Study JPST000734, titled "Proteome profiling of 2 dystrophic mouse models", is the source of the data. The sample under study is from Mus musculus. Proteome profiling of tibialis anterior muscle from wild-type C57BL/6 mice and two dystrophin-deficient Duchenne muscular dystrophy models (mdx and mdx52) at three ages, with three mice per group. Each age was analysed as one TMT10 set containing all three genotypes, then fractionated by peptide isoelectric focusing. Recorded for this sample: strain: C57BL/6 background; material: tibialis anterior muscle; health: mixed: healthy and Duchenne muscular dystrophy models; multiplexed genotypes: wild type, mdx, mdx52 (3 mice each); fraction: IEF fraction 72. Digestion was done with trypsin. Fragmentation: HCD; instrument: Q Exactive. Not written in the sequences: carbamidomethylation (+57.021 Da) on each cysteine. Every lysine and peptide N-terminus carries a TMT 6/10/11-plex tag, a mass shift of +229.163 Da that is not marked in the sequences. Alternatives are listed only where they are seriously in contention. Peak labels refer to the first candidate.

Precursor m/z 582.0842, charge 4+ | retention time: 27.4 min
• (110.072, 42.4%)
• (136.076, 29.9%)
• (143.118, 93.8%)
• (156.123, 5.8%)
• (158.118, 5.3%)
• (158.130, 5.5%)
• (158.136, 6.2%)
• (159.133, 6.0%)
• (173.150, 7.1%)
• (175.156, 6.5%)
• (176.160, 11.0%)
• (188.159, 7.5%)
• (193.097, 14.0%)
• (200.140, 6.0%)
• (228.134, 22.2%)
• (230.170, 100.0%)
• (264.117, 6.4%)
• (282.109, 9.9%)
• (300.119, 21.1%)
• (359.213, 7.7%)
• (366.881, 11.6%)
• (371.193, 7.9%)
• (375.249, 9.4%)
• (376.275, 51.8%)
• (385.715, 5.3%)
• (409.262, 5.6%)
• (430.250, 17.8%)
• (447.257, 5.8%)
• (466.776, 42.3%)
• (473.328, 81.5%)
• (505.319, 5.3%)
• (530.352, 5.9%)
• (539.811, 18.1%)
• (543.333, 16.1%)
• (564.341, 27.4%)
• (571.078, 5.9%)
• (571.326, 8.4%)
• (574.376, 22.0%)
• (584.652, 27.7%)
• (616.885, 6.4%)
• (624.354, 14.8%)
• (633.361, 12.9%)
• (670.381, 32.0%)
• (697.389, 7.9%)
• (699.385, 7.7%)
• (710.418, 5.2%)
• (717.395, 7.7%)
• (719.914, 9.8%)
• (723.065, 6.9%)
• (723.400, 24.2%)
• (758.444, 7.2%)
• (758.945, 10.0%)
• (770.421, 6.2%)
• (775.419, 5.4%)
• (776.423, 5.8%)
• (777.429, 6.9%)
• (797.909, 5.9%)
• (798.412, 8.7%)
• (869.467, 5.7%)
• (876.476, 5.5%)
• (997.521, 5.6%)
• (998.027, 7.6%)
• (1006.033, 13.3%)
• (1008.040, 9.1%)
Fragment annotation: 376.275 y1, 473.328 y2, 574.376 y3, 697.389 y7²⁺, 409.262 b3²⁺, 466.776 b4²⁺, 876.476 b8²⁺, 584.652 b8³⁺, 624.354 y6-NH3²⁺, 230.170 whole tag
Rank 1: TKEDEW(+31.99)KDTPK (prob. 85%); else other (prob. 15%)
PTMs: dioxidation on W6; Molecular formula: C92[13C]16H173N19[15N]4O32; Monoisotopic mass: 2324.3035 Da; Explained intensity: 35%; Bonds covered: 5 of 10; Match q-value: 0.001; Protein's organism: Mus musculus